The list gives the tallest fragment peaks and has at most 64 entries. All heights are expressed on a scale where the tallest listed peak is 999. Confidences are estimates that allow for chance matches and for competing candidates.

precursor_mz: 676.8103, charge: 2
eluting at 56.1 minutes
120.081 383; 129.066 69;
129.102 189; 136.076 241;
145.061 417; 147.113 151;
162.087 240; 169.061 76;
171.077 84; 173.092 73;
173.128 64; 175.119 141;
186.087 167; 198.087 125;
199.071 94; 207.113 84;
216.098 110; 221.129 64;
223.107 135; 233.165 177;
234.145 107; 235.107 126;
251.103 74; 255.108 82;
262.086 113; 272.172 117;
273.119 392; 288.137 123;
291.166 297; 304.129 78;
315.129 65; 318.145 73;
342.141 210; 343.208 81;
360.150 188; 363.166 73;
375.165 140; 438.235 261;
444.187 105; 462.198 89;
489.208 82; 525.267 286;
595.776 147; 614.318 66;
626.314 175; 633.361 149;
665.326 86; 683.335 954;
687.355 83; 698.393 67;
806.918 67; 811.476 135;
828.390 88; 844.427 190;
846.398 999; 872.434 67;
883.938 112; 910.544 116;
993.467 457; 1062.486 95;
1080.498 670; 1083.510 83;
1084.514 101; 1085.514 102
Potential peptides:
1) SGQSFYGTSFGSK (prob. 0.99)
Modified residues: none | Molecular formula: C60H85N15O21 | Monoisotopic mass: 1351.6044 Da | Precursor mass error: +1.2 ppm | Share of listed intensity explained: 68% | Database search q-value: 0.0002 | From protein: Carbamoyl phosphate synthase arginine-specific small chain (A0A0F7SLF5) | Protein positions: 43-55 | Neutral mass: 1351.606 Da
What each peak is:
ion	m/z
immonium F	120.08
y1-H2O+	129.10
immonium Y	136.08
b2+	145.06
y1+	147.11
internal-GQ	186.09
internal-QS-H2O	198.09
internal-SF-CO	207.11
internal-QS	216.10
y2+	234.15
internal-SF	235.11
b3-H2O+	255.11
b3+	273.12
y3+	291.17
b4-H2O+	342.14
b4+	360.15
internal-QSF	363.17
y4+	438.24
b5-H2O+	489.21
y5+	525.27
y11-H2O++	595.78
y6+	626.31
y7-H2O+	665.33
y7+	683.34
y8-H2O+	828.39
y8+	846.40
y9+	993.47
y10-H2O+	1062.49
y10+	1080.50

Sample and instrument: Taxonomy: Phaffia rhodozyma. Recorded for this sample: strain: CBS 6938; genotype: wild type; material: cells; time: 12 h culture; extract: K-ε-GG ubiquitin remnant peptide enrichment. Digestion: trypsin. MS/MS on Q Exactive HF-X, fragmentation by HCD.